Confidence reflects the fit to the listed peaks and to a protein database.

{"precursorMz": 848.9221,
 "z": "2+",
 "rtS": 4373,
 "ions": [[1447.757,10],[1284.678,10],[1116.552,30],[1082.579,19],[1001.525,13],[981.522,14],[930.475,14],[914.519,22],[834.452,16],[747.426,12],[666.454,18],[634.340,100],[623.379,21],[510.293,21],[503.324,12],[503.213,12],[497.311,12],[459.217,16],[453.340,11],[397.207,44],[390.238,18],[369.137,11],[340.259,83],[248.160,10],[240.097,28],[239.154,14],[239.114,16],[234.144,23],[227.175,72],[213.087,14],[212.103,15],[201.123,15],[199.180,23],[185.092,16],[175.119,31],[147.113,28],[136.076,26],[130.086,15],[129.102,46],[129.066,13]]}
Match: QQETQTFSLPSTTTK (confident)
Elemental formula: C72H117N19O28
Calculated mass: 1695.8315 Da
Mass error: -1.1 ppm
Intensity explained: 33%
From protein: Protein CASC3 (A0A5K4F2I5)
Protein positions: 668-682
Organism: Schistosoma mansoni
Neutral mass: 1695.830 Da
Marked peaks:
m/z 129.102: y1-H2O
m/z 130.086: y1-NH3
m/z 147.113: y1
m/z 239.114: b2-H2O
m/z 240.097: b2-NH3
m/z 248.160: y2
m/z 369.137: b3-NH3
m/z 634.340: y6
m/z 747.426: y7
m/z 834.452: y8
m/z 981.522: y9
m/z 1082.579: y10

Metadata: Organism(s): Schistosoma mansoni. Enzyme: trypsin.